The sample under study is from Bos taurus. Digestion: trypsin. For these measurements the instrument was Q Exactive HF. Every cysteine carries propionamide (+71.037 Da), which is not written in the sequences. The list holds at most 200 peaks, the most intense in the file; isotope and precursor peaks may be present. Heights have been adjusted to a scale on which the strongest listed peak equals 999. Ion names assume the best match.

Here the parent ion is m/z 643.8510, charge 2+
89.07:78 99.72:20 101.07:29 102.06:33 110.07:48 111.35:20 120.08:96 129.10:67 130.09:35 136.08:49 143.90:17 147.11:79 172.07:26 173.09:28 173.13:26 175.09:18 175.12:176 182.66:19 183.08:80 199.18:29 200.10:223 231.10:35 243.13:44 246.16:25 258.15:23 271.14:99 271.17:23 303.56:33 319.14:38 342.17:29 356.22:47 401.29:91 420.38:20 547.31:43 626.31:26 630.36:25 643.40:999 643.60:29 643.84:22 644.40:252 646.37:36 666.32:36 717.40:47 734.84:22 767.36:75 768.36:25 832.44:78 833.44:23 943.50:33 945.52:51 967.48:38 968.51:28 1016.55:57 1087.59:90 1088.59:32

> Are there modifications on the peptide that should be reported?
No.

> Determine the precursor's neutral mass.
M = (m/z − 1.00728) × 2 = 1285.687 Da.

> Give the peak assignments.
101.07 = Imm-Q, 102.06 = Imm-E, 129.10 = y1-H2O, 130.09 = y1-NH3, 147.11 = y1, 183.08 = b2-NH3, 200.10 = b2, 243.13 = internal LE, 258.15 = y2-H2O, 271.14 = b3, 342.17 = b4, 547.31 = y5, 643.84 = prec++, 646.37 = y6, 717.40 = y7, 832.44 = y8, 833.44 = y8 iso1, 945.52 = y9, 1016.55 = y10, 1087.59 = y11, 1088.59 = y11 iso1

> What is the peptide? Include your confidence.
AQAALDAVSALEK
Posterior probability: 0.99
Could also be: none found

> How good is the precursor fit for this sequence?
With a calculated m/z of 643.8512, the error comes to -0.3 ppm.

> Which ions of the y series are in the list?
y1, y5, y6, y7, y8, y9, y10 and y11.

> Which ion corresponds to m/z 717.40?
The ion at m/z 717.40 is y7, corresponding to the last 7 residues (AVSALEK), charge 1+.